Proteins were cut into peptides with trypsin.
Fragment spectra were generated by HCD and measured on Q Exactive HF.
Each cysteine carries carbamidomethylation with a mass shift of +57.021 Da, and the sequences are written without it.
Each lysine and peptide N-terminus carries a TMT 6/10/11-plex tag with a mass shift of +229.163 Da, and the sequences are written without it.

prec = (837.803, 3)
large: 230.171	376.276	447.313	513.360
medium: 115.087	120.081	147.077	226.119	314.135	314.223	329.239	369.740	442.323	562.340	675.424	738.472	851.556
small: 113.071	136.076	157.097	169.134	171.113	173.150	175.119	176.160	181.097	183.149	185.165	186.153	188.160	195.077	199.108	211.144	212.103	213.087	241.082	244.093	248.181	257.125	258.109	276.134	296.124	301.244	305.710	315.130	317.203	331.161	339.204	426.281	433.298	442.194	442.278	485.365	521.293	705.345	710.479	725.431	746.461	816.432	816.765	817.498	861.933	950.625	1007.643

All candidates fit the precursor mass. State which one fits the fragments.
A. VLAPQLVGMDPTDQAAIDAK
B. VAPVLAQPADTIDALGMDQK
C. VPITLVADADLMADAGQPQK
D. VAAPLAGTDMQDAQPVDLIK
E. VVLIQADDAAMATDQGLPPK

Option A: VLAPQLVGMDPTDQAAIDAK.

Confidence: 0.99
Interpreted peaks:
157.097  int. VG
171.113  int. PT-CO
181.097  int. PT-H2O
199.108  int. PT
213.087  int. DP
226.119  int. PQ
230.171  whole tag
244.093  int. DQ
296.124  int. DPT-H2O
301.244  a1
314.135  int. DPT
315.130  int. DQA
329.239  b1
339.204  int. PQL
376.276  y1
442.194  int. PTDQ
442.323  b2
447.313  y2
485.365  a3
513.360  b3
562.340  y3
675.424  y4
710.479  a5
738.472  b5
746.461  y5
817.498  y6
851.556  b6
950.625  b7
1007.643  b8